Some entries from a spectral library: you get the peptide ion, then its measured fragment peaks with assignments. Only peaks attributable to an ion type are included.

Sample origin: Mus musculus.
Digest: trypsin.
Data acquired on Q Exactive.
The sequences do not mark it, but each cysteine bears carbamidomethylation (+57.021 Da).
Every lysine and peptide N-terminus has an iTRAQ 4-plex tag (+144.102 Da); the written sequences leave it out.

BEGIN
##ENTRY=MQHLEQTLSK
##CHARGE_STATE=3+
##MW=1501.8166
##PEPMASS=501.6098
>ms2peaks
101.071 / 6 "immonium Q"
102.055 / 4 "immonium E"
110.071 / 31 "immonium H"
145.108 / 17 "intact tag"
187.144 / 7 "internal TL-CO"
215.139 / 6 "internal TL"
240.098 / 6 "internal EQ-H2O"
243.134 / 5 "internal LE"
251.150 / 4 "internal HL"
258.108 / 4 "internal EQ"
271.137 / 34 "b3++"
276.150 / 6 "b1"
291.215 / 74 "y1"
327.679 / 16 "b4++"
351.717 / 4 "y5-H2O++"
360.237 / 5 "y2-H2O"
376.213 / 4 "a2"
378.247 / 100 "y2"
392.200 / 23 "b5++"
404.208 / 35 "b2"
456.229 / 12 "b6++"
473.320 / 4 "y3-H2O"
491.331 / 35 "y3"
497.749 / 7 "b7-H2O++"
513.273 / 45 "a3"
541.267 / 88 "b3"
574.368 / 3 "y4-H2O"
592.379 / 33 "y4"
626.358 / 4 "a4"
654.352 / 13 "b4"
702.430 / 5 "y5-H2O"
703.411 / 20 "y5-NH3"
720.438 / 8 "y5"
783.394 / 13 "b5"
831.469 / 5 "y6-H2O"
849.481 / 8 "y6"
END
Certainty: 0.99

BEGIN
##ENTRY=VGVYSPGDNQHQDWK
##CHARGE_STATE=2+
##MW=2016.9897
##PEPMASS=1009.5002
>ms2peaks
110.071 / 10 "immonium H"
145.108 / 42 "intact tag"
216.182 / 15 "a1"
244.178 / 17 "b1"
266.124 / 10 "internal QH"
291.215 / 45 "y1"
301.199 / 41 "b2"
372.272 / 87 "a3"
381.151 / 9 "internal HQD"
384.152 / 6 "internal PGDN"
400.267 / 100 "b3"
460.269 / 13 "y2-NH3"
477.294 / 88 "y2"
512.210 / 10 "internal PGDNQ"
535.335 / 14 "a4"
563.330 / 23 "b4"
592.319 / 17 "y3"
622.369 / 7 "a5"
632.355 / 15 "b5-H2O"
649.267 / 13 "internal PGDNQH"
650.362 / 11 "b5"
702.368 / 5 "y4-H2O"
703.355 / 15 "y4-NH3"
720.377 / 18 "y4"
857.437 / 19 "y5"
1099.547 / 5 "y7"
1368.634 / 5 "y10"
END
Certainty: 0.99

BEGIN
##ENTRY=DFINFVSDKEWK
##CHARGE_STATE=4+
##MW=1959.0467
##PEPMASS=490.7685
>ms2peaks
120.081 / 64 "immonium F"
145.108 / 15 "intact tag"
159.092 / 5 "immonium W"
260.136 / 19 "b1"
291.214 / 29 "y1"
379.210 / 6 "a2"
402.246 / 5 "internal KE"
407.205 / 42 "b2"
439.771 / 61 "y4++"
475.263 / 5 "internal SDK"
477.294 / 23 "y2"
497.286 / 6 "y5++"
520.289 / 26 "b3"
531.795 / 4 "y6-H2O++"
540.800 / 100 "y6++"
581.331 / 2 "y7-H2O++"
588.326 / 8 "y3-H2O"
590.335 / 20 "y7++"
604.306 / 10 "internal SDKE"
606.337 / 11 "y3"
634.332 / 66 "b4"
663.868 / 5 "y8++"
753.407 / 6 "a5"
781.400 / 18 "b5"
1080.599 / 2 "y6"
END
Certainty: 0.99

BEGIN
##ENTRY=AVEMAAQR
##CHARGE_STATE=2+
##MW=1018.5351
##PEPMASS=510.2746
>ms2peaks
112.087 / 9 "immonium R-NH3"
145.108 / 44 "intact tag"
158.092 / 26 "y1-NH3"
175.119 / 100 "y1"
188.150 / 40 "a1"
200.102 / 10 "internal AQ"
216.146 / 52 "b1"
229.118 / 6 "internal VE"
274.123 / 7 "internal MAA"
286.150 / 19 "y2-NH3"
287.220 / 11 "a2"
303.178 / 6 "y2"
315.215 / 18 "b2"
357.187 / 20 "y3-NH3"
374.215 / 12 "y3"
416.261 / 9 "a3"
428.224 / 6 "y4-NH3"
444.257 / 50 "b3"
445.253 / 40 "y4"
547.301 / 7 "a4"
559.268 / 6 "y5-NH3"
575.299 / 31 "b4"
576.292 / 60 "y5"
646.331 / 22 "b5"
687.324 / 7 "y6-H2O"
705.335 / 55 "y6"
717.374 / 13 "b6"
787.376 / 9 "y7-NH3"
804.403 / 91 "y7"
END
Certainty: 0.99

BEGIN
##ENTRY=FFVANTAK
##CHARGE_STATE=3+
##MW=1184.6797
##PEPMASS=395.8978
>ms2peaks
120.081 / 18 "immonium F"
145.108 / 36 "intact tag"
158.092 / 5 "internal AN-CO"
186.087 / 2 "internal AN"
264.183 / 10 "a1"
274.187 / 29 "y1-NH3"
291.215 / 100 "y1"
292.178 / 49 "b1"
362.252 / 56 "y2"
411.252 / 8 "a2"
439.246 / 59 "b2"
445.289 / 4 "y3-H2O"
463.300 / 13 "y3"
510.320 / 18 "a3"
538.315 / 41 "b3"
559.333 / 4 "y4-H2O"
560.315 / 5 "y4-NH3"
577.344 / 3 "y4"
609.352 / 11 "b4"
723.395 / 3 "b5"
END
Certainty: 0.90